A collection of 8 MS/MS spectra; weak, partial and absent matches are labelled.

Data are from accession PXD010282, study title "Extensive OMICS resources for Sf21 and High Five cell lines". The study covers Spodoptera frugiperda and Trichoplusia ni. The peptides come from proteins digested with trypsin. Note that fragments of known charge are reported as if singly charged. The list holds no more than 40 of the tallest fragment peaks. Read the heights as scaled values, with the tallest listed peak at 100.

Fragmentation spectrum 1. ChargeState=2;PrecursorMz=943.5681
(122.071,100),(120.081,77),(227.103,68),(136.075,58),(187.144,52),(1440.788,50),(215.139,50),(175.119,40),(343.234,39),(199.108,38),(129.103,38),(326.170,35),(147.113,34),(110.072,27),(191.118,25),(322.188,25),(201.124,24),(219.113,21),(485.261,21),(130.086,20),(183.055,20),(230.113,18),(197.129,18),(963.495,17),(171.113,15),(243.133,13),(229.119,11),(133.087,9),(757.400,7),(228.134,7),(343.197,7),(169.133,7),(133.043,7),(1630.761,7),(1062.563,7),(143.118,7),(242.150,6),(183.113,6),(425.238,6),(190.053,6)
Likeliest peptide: not identified

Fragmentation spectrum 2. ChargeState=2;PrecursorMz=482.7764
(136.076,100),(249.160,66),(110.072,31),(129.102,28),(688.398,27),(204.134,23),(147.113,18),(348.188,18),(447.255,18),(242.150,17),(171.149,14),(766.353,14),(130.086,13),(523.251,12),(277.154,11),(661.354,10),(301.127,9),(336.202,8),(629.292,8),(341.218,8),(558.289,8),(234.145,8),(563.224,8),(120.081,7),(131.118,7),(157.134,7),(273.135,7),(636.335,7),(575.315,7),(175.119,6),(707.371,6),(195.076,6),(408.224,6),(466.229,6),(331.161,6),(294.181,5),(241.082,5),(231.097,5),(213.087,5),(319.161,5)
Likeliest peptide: YILQVNSK
Confidence in the match: 0.50
Close rivals: YLLQVNSK (confidence 0.50)
I/L variants: identical fragment masses.
Interpreted peaks, taking the likeliest candidate: 147.11 is y1 +K; 234.15 is y2 +S; 348.19 is y3 +N; 447.26 is y4 +V; 575.32 is y5 +Q; 688.40 is y6 +L; 277.15 is b2 +YI; 129.10 is y1-H2O; 130.09 is y1-NH3; 331.16 is y3-NH3; 558.29 is y5-NH3; 249.16 is a2; 242.15 is internal-LQ; 341.22 is internal-LQV; 136.08 is imm Y

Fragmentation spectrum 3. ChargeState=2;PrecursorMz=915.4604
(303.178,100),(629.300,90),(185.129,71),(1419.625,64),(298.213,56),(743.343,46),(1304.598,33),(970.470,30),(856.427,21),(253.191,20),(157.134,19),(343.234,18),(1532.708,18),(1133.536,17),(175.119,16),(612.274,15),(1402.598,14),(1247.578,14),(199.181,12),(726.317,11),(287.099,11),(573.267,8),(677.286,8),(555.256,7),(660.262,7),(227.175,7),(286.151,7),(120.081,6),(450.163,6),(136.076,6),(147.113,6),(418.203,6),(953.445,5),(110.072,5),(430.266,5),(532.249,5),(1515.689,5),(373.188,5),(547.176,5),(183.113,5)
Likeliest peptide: not identified

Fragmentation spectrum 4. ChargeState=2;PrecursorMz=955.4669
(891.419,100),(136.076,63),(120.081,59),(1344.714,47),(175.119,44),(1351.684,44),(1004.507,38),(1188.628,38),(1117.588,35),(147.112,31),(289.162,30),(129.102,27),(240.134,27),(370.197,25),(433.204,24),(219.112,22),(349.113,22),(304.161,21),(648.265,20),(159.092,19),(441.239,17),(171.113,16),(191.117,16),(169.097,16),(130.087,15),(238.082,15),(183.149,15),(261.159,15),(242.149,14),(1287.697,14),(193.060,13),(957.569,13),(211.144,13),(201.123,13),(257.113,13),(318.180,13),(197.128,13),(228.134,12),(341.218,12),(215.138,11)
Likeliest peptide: unknown

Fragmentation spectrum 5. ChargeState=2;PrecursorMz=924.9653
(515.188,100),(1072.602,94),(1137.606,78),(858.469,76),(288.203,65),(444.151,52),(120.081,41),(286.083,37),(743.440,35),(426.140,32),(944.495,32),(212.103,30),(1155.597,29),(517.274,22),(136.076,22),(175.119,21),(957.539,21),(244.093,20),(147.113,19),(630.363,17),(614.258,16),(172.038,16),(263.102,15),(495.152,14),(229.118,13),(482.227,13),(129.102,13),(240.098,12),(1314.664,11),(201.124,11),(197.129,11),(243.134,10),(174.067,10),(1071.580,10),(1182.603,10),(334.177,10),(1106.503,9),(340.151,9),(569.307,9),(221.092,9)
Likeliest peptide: not identified

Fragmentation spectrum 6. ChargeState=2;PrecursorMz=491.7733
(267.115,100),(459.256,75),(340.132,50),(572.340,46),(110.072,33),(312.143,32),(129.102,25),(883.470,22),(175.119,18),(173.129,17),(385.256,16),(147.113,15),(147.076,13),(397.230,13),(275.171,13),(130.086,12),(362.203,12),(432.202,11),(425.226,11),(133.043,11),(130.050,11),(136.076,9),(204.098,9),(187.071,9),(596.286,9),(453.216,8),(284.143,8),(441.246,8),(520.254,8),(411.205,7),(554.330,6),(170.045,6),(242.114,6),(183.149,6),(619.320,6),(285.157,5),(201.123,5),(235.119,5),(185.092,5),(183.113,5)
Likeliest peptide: no peptide assigned

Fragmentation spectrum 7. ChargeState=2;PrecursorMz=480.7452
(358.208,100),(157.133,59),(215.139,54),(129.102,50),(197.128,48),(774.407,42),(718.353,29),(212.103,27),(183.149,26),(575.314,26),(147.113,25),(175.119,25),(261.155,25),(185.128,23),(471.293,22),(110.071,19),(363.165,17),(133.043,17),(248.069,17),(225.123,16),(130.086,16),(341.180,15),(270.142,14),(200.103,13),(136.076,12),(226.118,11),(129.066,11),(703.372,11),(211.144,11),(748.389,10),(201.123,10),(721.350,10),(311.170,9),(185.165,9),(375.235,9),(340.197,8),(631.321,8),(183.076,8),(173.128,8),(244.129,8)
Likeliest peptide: ELSC(cam)LPNK
Confidence in the match: 0.99
Interpreted peaks: 147.11 is y1 +K; 261.16 is y2 +N; 358.21 is y3 +P; 471.29 is y4 +L; 631.32 is y5 +C(cam); 718.35 is y6 +S; 129.10 is y1-H2O; 130.09 is y1-NH3; 244.13 is y2-NH3; 340.20 is y3-H2O; 341.18 is y3-NH3; 225.12 is b2-H2O; 215.14 is a2; 133.04 is imm C(cam)

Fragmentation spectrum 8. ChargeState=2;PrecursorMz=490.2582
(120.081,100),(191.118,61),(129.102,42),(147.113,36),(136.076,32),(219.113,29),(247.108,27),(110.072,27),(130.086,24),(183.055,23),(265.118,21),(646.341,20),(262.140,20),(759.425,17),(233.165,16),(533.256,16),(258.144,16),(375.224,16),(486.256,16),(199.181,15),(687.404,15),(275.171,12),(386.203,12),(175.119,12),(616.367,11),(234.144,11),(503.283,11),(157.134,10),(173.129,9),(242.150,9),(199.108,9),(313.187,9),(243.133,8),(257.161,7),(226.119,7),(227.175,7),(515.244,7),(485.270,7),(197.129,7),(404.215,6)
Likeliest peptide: EYALQLDK
Confidence in the match: 0.50
Close rivals: EYAIQLDK (confidence 0.50)
I/L variants: identical fragment masses.
Interpreted peaks, taking the likeliest candidate: 147.11 is y1 +K; 262.14 is y2 +D; 375.22 is y3 +L; 503.28 is y4 +Q; 616.37 is y5 +L; 687.40 is y6 +A; 129.10 is y1-H2O; 130.09 is y1-NH3; 485.27 is y4-H2O; 486.26 is y4-NH3; 265.12 is a2; 313.19 is internal-ALQ; 136.08 is imm Y